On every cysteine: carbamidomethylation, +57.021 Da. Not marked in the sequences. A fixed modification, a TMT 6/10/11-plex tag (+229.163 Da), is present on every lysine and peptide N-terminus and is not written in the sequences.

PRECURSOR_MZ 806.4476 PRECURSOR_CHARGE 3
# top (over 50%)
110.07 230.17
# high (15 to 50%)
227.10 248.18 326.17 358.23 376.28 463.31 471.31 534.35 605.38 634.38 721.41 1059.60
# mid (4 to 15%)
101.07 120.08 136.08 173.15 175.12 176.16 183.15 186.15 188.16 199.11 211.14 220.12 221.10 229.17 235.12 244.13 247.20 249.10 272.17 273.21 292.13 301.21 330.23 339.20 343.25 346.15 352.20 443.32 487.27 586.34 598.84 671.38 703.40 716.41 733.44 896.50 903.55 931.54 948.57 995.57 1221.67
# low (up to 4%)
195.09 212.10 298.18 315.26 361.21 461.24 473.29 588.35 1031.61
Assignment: QIYSPIQHPEVYQAASK
Reliability: 0.99
Also possible: n/a
PTMs: only the fixed ones
Monoisotopic mass: 2416.3156 Da
Mass error: +2.2 ppm
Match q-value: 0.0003
Species: Emiliania huxleyi
Neutral mass: 2416.321 Da
Fragment assignments: 101.07 = imm(Q), 110.07 = imm(H), 136.08 = imm(Y), 183.15 = int(PI-CO), 199.11 = int(PE-CO), 211.14 = int(PI), 227.10 = int(PE), 230.17 = intact tag, 235.12 = int(HP), 292.13 = int(YQ), 298.18 = int(SPI), 326.17 = int(PEV), 330.23 = a1, 339.20 = int(PIQ), 358.23 = b1, 376.28 = y1, 443.32 = a2, 461.24 = int(IYSP), 463.31 = y2, 471.31 = b2, 534.35 = y3, 598.84 = b8 2+, 605.38 = y4, 634.38 = b3, 703.40 = b4-H2O, 716.41 = y5-NH3, 721.41 = b4, 733.44 = y5, 896.50 = y6, 903.55 = a6, 931.54 = b6, 995.57 = y7, 1031.61 = a7, 1059.60 = b7, 1221.67 = y9

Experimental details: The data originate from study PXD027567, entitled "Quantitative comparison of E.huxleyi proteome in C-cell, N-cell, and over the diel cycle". The origin of the sample is Emiliania huxleyi. Proteins were subjected to digestion with trypsin. Fragment spectra were generated by HCD and measured on Q Exactive HF.